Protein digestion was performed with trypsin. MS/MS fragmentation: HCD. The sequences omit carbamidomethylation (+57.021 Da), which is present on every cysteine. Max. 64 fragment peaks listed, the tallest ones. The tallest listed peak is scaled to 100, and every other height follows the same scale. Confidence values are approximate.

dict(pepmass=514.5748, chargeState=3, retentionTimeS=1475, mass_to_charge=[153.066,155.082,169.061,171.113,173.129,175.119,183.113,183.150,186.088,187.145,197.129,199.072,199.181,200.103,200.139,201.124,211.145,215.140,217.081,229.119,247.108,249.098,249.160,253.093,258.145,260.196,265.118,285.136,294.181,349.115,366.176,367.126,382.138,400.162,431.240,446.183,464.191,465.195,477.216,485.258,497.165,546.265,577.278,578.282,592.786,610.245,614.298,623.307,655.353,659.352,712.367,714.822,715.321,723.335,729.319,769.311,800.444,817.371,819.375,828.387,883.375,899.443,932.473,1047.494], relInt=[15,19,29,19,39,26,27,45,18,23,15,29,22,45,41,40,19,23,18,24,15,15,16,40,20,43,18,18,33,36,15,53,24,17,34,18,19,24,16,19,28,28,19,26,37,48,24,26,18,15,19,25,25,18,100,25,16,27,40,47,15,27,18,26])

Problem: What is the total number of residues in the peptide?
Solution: Residues: 12.

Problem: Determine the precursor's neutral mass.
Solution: Taking the proton mass 1.00728 off the m/z and then multiplying by 3 gives 1540.703 Da.

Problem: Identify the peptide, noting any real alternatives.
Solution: LDEHDICIDHFK
Confidence in the match: confident

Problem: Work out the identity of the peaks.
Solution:
mz,ion
201.124,a2
229.119,b2
294.181,y2
366.176,internal-HDI
382.138,internal-DEH
400.162,internal-DHF
431.240,y3
477.216,b4-H2O
497.165,internal-DEHD
546.265,y4
592.786,y9 2+
610.245,b5
659.352,y5
714.822,y11 2+
715.321,y11 2+ M+1
723.335,b6
819.375,y6
883.375,b7
932.473,y7
1047.494,y8

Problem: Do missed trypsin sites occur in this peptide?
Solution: Missed sites: 0.